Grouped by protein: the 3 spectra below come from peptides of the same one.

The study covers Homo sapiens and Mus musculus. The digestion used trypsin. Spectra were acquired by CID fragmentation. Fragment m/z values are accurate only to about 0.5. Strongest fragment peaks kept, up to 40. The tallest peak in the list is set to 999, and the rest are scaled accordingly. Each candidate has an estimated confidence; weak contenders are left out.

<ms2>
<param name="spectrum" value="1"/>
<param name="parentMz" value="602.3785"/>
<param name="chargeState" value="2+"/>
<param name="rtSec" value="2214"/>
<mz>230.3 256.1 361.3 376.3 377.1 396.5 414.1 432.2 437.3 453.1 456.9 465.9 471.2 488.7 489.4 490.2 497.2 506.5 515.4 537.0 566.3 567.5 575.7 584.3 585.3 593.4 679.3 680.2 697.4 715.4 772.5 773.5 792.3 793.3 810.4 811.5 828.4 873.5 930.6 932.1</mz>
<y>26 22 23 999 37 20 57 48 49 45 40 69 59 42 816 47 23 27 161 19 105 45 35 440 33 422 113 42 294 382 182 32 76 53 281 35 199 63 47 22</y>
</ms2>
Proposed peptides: {"SSVGTGLLLK[+229.1629]": "confident"}
Assignments:
ion	m/z
b(3)-H2O	256.1
y(1)	376.3
y(1) M+1	377.1
b(5)	432.2
y(6)^2	437.3
y(7)^2	465.9
b(6)-H2O	471.2
y(2)	489.4
y(2) M+1	490.2
y(8)^2	515.4
b(7)-H2O	584.3
b(7)-H2O M+1	585.3
prec-H2O^2	593.4
b(8)-H2O	697.4
b(8)	715.4
y(5)	772.5
y(5) M+1	773.5
b(9)-H2O	810.4
b(9)-H2O M+1	811.5
b(9)	828.4
y(6)	873.5
y(7)	930.6

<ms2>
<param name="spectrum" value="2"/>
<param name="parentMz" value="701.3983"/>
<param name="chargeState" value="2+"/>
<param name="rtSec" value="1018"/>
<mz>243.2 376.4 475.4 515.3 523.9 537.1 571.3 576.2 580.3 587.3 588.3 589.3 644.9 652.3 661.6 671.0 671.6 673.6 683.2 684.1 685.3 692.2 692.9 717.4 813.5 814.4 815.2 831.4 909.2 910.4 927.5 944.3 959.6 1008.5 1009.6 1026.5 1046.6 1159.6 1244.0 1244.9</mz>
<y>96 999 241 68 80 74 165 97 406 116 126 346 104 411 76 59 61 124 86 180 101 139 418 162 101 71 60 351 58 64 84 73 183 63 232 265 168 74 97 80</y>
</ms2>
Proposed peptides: {"LELSQNQNVK[+229.1629]": "confident"}
Assignments:
ion	m/z
b(2)	243.2
y(1)	376.4
y(2)	475.4
y(7)^2	523.9
b(5)	571.3
y(8)^2	580.3
y(3)	589.3
y(9)^2	644.9
prec-H2O^2	692.2
y(4)	717.4
b(7)	813.5
y(5)	831.4
b(8)-NH3	910.4
b(8)	927.5
y(6)	959.6
b(9)-H2O	1008.5
b(9)-NH3	1009.6
b(9)	1026.5
y(7)	1046.6
y(8)	1159.6

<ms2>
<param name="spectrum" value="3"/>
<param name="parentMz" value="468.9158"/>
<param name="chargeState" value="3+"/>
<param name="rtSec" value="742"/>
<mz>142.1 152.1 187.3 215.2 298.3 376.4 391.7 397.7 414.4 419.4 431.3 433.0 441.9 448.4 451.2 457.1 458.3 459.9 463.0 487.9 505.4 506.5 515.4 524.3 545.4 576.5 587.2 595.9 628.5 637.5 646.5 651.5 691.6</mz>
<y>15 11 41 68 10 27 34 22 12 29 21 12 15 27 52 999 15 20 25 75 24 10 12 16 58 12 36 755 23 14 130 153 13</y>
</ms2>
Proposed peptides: {"LTTDFHNAEK[+229.1629]": "confident"}
Assignments:
ion	m/z
a(2)	187.3
b(2)	215.2
y(1)	376.4
b(4)	431.3
y(6)^2	487.9
y(2)	505.4
y(2) M+1	506.5
y(7)^2	545.4
y(8)^2	595.9
y(9)^2	646.5

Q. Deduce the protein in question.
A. Transferrin receptor protein 1 (Tfrc, Q62351, Mus musculus).

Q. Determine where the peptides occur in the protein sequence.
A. LELSQNQNVK (367-376), SSVGTGLLLK (422-431), LTTDFHNAEK (659-668).

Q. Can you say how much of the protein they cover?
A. That is 30 of 763 residues, so 4%.